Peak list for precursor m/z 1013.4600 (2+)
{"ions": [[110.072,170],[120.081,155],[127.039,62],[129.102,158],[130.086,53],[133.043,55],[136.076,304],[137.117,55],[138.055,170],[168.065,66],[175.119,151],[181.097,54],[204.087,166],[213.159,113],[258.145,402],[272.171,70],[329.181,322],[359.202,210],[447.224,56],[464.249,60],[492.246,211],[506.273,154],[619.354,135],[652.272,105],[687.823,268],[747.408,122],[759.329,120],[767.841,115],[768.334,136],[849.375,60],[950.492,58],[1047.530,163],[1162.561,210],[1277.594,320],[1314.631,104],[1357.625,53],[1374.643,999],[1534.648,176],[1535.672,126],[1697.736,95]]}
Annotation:
175.119 → y1
272.171 → y2
359.202 → y3
506.273 → y4
619.354 → y5
747.408 → y6
1047.530 → y8
1162.561 → y9
1277.594 → y10
1374.643 → y11
687.823 → y11++
767.841 → y12++
1697.736 → y13
849.375 → y13++
258.145 → b3
329.181 → b4
492.246 → b5
652.272 → b6
1357.625 → y11-NH3
759.329 → y12-NH3++
464.249 → a5
110.072 → immonium H
120.081 → immonium F
133.043 → immonium C(cam)
136.076 → immonium Y
Match: SGLAYC[+57.0215]PN[+0.9840]DYHQLFSPR
Posterior probability: 99%
Not ruled out: n/a
Modifications: carbamidomethylation on C6 and deamidation on N8
Formula: C90H128N24O28S
Source protein: Leupaxin (LPXN, O60711)
Organism: Homo sapiens
Precursor neutral mass: 2024.905 Da
Order not fixed by the main ion series: S1-L3, Y10-H11

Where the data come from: This one is from Homo sapiens. Sample conditions: material: formalin-fixed paraffin-embedded tumor tissue; clinical group: diffuse large B-cell lymphoma; mixed: patient tumor and super-SILAC cell line standard; extract: tryptic peptides, strong anion exchange fractionation. Digested with trypsin. Dissociation method: HCD.